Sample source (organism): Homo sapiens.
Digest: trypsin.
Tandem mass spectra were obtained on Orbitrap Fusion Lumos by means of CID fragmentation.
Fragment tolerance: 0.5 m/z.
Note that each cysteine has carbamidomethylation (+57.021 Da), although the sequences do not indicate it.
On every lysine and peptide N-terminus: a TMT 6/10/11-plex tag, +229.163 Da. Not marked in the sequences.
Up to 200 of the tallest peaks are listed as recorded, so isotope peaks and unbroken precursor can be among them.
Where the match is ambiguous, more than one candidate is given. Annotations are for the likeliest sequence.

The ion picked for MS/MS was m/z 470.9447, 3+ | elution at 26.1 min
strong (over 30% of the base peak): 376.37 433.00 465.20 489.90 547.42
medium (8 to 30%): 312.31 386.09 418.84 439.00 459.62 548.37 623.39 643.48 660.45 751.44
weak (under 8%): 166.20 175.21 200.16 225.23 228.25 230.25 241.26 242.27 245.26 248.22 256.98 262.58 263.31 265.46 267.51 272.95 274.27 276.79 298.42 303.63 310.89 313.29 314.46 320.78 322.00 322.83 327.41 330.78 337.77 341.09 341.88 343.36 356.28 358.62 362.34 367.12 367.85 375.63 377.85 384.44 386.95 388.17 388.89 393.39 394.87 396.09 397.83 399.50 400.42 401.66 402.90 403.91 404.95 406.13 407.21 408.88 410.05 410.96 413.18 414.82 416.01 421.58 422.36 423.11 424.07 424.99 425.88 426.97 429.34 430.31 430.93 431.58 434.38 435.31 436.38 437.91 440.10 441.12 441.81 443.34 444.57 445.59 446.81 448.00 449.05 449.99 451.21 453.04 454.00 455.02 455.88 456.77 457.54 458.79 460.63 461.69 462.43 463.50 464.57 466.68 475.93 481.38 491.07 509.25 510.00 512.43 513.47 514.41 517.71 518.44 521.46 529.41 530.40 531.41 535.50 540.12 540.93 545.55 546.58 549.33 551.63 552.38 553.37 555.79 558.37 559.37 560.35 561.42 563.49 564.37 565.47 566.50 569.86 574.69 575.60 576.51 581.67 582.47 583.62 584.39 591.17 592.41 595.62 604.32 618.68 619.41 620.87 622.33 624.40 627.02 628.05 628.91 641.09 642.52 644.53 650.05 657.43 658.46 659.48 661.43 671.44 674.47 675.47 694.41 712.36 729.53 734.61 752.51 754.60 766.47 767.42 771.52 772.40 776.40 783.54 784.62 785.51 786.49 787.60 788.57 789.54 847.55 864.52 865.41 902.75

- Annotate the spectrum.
  547.42 -> y3 +NGK | 274.27 -> y3^2+ | 660.45 -> y4 +I | 330.78 -> y4^2+ | 394.87 -> y5^2+ +Q | 430.31 -> y6^2+ +A | 481.38 -> b2 +HN | 552.38 -> b3 +A | 276.79 -> b3^2+ | 623.39 -> b4 +A | 312.31 -> b4^2+ | 751.44 -> b5 +Q | 864.52 -> b6 +I | 433.00 -> b6^2+ | 489.90 -> b7^2+ +N | 518.44 -> b8^2+ +G | 530.40 -> y3-NH3 | 643.48 -> y4-NH3 | 376.37 -> y1 or b5^2+ | 465.20 -> precursor-H2O^3+ | 531.41 -> y3-NH3 isotope | 548.37 -> y3 isotope | 553.37 -> b3 isotope | 624.40 -> b4 isotope | 644.53 -> y4-NH3 isotope | 661.43 -> y4 isotope | 752.51 -> b5 isotope | 865.41 -> b6 isotope

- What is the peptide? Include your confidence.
  1) HNAAQINGK (prob. 0.99)

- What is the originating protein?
  PH-interacting protein (PHIP, Q8WWQ0), residues 1489 to 1497.

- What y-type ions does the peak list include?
  y3, y4, y5 and y6.

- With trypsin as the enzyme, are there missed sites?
  No site was missed.

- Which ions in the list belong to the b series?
  b2, b3, b4, b5, b6, b7 and b8.